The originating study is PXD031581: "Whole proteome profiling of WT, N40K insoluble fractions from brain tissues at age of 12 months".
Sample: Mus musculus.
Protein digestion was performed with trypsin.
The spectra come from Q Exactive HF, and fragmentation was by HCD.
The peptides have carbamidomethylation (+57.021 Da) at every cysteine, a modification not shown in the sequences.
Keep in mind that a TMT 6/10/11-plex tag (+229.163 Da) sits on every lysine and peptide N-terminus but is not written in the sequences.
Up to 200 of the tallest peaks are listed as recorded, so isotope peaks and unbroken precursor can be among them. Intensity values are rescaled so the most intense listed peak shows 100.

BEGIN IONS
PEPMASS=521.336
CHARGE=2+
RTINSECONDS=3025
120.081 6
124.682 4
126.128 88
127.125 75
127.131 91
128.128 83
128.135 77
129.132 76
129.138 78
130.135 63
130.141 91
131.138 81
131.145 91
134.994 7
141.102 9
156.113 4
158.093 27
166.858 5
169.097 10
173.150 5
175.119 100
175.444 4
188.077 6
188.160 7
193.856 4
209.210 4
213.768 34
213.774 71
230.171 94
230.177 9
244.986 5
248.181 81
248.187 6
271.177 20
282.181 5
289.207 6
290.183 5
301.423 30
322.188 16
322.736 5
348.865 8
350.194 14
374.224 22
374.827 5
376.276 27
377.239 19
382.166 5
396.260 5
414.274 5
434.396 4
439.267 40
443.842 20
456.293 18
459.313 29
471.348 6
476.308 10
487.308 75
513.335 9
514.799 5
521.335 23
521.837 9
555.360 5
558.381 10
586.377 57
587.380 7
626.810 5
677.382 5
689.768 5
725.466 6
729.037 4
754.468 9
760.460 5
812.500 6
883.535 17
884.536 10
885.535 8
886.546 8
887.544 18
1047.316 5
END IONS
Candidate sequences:
- SGIVPALR [99%]
Mods: only the fixed ones
Share of listed intensity explained: 72%
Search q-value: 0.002
Protein: Serine/threonine-protein kinase LMTK1 (Aatk, Q80YE4)
Protein positions: 888-895
Organism: Mus musculus
Observed mass: 1040.657 Da
Peak assignments:
126.128,reporter ion
127.125,reporter ion
127.131,reporter ion
128.128,reporter ion
128.135,reporter ion
129.132,reporter ion
129.138,reporter ion
130.135,reporter ion
130.141,reporter ion
131.138,reporter ion
131.145,reporter ion
158.093,y1-17
175.119,y1
230.171,intact tag
271.177,y2-17
282.181,int(PAL)
289.207,a1
374.224,b2
439.267,y4-17
456.293,y4
459.313,a3
487.308,b3
521.335,precursor^2
521.837,precursor^2+i
555.360,y5
558.381,a4
586.377,b4
587.380,b4+i
725.466,y7
754.468,b6